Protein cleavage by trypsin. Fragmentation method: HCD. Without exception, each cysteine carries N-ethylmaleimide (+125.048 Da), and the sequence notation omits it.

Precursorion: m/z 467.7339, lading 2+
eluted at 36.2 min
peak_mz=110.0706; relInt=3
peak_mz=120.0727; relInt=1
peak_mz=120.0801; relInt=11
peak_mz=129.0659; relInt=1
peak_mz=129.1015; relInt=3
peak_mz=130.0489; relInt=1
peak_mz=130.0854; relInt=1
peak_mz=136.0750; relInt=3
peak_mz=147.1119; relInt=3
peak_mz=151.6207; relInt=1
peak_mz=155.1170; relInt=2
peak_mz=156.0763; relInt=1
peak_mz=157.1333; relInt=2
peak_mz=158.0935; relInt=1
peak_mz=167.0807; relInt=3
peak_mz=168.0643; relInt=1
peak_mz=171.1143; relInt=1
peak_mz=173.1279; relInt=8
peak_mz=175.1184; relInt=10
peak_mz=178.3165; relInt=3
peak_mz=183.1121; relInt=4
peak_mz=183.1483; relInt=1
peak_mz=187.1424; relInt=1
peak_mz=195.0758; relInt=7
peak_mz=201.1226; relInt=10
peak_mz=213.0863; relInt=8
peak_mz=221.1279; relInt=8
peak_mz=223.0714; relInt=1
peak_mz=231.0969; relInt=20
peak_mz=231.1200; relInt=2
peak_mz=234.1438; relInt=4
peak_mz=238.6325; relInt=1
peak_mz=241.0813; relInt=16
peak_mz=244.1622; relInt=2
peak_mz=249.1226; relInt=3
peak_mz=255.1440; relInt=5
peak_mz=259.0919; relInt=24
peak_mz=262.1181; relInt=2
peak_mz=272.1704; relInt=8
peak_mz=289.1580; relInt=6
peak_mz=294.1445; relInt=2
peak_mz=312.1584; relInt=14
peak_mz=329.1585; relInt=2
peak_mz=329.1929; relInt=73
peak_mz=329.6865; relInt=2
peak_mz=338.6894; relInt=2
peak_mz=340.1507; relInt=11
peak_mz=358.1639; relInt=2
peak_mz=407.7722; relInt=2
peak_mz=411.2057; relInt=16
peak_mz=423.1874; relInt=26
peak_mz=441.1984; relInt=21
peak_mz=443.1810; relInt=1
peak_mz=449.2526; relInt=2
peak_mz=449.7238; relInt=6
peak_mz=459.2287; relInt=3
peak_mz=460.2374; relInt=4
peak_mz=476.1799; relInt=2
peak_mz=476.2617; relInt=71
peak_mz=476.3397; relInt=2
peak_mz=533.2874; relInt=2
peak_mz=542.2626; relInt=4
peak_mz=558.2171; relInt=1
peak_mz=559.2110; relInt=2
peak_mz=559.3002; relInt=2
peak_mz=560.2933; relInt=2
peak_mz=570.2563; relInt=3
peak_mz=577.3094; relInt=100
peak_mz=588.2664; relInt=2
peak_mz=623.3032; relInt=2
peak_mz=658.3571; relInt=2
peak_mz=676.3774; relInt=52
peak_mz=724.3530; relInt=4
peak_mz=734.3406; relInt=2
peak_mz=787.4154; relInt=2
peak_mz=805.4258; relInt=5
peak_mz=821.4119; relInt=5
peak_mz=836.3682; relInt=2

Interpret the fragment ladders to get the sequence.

In neutral form, the 2+ precursor at m/z 467.7339 has a mass of 933.453 Da.

From the C-terminus, the y series, with water plus one proton (19.018) as its origin:
y1 175.1184: +156.1006 = R
y2 272.1704: +97.0520 = P
y3 329.1929: +57.0225 = G
y4 476.2617: +147.0688 = F
y5 577.3094: +101.0477 = T
y6 676.3774: +99.0680 = V
y7 805.4258: +129.0484 = E
Step from the final y ion to the whole peptide (MH+): 129.03 = E

Starting from a proton (1.007), the b series reads from the N-terminus:
b2 259.0919: +258.0846 = perhaps E + E
b3 358.1639: +99.0720 = V

Peptide: EEVTFGPR | calculated mass: 933.456 Da.

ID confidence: 0.99
Fragment matches:
m/z 175.1184: y1+
m/z 272.1704: y2+
m/z 329.1929: y3+
m/z 476.2617: y4+
m/z 238.6325: y4++
m/z 577.3094: y5+
m/z 289.1580: y5++
m/z 676.3774: y6+
m/z 338.6894: y6++
m/z 805.4258: y7+
m/z 259.0919: b2+
m/z 358.1639: b3+
m/z 158.0935: y1-NH3+
m/z 255.1440: y2-NH3+
m/z 559.3002: y5-H2O+
m/z 329.6865: y6-H2O++
m/z 787.4154: y7-H2O+
m/z 241.0813: b2-H2O+
m/z 340.1507: b3-H2O+
m/z 441.1984: b4-H2O+
m/z 588.2664: b5-H2O+
m/z 231.0969: a2+
m/z 173.1279: int(VT-CO)
m/z 183.1121: int(VT-H2O)
m/z 201.1226: int(VT)
m/z 221.1279: int(TF-CO)
m/z 249.1226: int(TF)
m/z 120.0801: imm. F